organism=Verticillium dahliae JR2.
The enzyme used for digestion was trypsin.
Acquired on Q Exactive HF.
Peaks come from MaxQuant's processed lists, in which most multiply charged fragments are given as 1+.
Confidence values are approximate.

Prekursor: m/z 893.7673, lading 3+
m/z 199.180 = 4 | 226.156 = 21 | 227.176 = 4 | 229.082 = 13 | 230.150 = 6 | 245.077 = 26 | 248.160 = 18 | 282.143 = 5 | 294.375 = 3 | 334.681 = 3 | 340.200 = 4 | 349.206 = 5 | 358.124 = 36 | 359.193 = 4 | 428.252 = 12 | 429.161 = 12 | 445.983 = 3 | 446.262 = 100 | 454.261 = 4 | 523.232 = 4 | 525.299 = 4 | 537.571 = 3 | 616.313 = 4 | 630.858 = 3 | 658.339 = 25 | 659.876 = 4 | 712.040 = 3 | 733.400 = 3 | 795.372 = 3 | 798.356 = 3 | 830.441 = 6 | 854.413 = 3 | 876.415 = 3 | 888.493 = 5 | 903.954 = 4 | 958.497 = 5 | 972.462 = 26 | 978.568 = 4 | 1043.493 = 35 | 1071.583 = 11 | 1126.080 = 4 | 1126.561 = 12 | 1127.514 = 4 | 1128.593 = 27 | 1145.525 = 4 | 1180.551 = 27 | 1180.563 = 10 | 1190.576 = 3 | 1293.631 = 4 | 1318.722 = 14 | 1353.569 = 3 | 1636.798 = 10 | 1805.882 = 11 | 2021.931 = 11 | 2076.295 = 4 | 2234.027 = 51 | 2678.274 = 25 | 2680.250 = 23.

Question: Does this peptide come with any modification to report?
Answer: Yes. Modification(s): acetylation on the N-terminus.

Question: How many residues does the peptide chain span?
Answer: The peptide has 24 residues.

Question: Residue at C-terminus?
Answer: Lysine, written K.

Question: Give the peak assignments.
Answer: 226.16 int. PK, 229.08 b2, 230.15 y2-H2O, 245.08 int. DE, 248.16 y2, 340.20 int. PKN, 349.21 y3, 358.12 b3, 428.25 y4-H2O, 429.16 b4, 446.26 y4, 658.34 y6, 854.41 b15++, 972.46 y9, 1043.49 y10, 1126.08 y20++, 1127.51 b10-H2O, 1145.53 b10, 1180.56 y11, 1293.63 y12, 1636.80 b14, 2021.93 b18, 2234.03 b20

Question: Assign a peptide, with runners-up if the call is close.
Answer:
1. [Acetyl]-ADEAPKNFETLQLHAGQEPDPTTK | very strong

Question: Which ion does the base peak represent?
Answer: The identity of the m/z 446.262 peak is y4: the last 4 residues (PTTK), charge 1+.

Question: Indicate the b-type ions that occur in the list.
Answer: b2, b3, b4, b10, b14, b15, b18 and b20.